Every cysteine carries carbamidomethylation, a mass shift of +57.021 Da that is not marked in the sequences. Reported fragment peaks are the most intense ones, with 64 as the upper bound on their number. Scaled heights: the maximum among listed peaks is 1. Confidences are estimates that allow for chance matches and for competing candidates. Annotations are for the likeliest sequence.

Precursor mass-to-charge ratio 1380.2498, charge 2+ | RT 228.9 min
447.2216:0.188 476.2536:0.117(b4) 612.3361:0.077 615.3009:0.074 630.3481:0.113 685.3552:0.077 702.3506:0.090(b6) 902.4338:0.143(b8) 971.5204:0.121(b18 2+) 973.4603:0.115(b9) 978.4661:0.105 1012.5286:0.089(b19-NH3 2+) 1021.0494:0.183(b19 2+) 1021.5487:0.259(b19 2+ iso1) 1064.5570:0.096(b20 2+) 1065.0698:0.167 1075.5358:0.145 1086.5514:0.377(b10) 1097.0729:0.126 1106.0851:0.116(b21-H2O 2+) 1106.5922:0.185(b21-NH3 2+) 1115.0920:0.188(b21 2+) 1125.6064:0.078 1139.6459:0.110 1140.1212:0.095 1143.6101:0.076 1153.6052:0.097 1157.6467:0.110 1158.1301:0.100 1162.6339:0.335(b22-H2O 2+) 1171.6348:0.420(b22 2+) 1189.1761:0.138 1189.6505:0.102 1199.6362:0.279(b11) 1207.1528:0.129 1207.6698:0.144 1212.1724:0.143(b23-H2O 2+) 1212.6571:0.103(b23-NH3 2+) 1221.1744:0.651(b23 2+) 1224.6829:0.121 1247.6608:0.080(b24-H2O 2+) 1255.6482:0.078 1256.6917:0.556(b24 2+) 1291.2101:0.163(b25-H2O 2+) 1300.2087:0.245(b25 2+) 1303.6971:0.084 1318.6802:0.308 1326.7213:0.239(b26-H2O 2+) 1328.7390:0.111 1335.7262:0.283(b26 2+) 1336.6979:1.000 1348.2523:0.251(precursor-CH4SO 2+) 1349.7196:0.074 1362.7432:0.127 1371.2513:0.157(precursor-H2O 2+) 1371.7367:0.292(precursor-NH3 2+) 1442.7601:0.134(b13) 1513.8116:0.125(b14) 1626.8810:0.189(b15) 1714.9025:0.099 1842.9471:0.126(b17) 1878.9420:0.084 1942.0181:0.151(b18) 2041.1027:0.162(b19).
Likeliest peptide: KLM(+15.99)SPEAEAILKDAISEVVSTLVASAA
Assignment confidence: 0.99
Mods: oxidation on M3
Calculated mass: 2758.4674 Da
Intensity explained: 62%
Backbone bonds with an ion: 19 of 26
Neutral mass: 2758.485 Da

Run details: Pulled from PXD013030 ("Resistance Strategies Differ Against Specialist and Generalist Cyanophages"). Conditions of this sample: organism: Synechococcus; treatment: cyanophage infection. Digest: trypsin. Precursors were fragmented using HCD; instrument: Q Exactive.